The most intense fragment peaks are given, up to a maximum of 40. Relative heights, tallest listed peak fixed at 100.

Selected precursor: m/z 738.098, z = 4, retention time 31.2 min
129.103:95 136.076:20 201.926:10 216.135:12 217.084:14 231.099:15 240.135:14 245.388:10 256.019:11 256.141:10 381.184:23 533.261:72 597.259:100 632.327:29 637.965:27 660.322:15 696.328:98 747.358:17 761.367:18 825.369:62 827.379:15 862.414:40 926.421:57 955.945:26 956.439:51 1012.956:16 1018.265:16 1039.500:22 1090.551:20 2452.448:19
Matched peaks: y3 +SM[Oxidation]K = 381.184, y5 +SE = 597.259, y6 +V = 696.328, y7 +E = 825.369, y8 +T = 926.421, y9 +L = 1039.500, b6 = 660.322, b7 +S = 747.358, b16^2+ = 955.945, y1-H2O = 129.103, y5-CH4SO = 533.261, b2-H2O = 240.135, a6 = 632.327, int(SK) = 216.135, int(ES) = 217.084, int(TE) = 231.099, imm(Y) = 136.076, b16^2+ isotope = 956.439
Interpretation: KESESVSKEEKEQNYDLTEVSESM[Oxidation]K
Estimated confidence: 90%
Alternatives: none close
Theoretical neutral mass: 2948.3445 Da; Matched intensity: 78%; Cleavages seen: 8 of 24; Protein match: Protein ecdysoneless homolog (ECD, O95905); Location: 434-458; Measured neutral mass: 2948.363 Da; Order taken from the database: K1-V6, K8-D16, S21-E22, S23-K25

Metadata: Organism of origin: Homo sapiens. The peptides result from digestion with trypsin. Precursors were fragmented using HCD.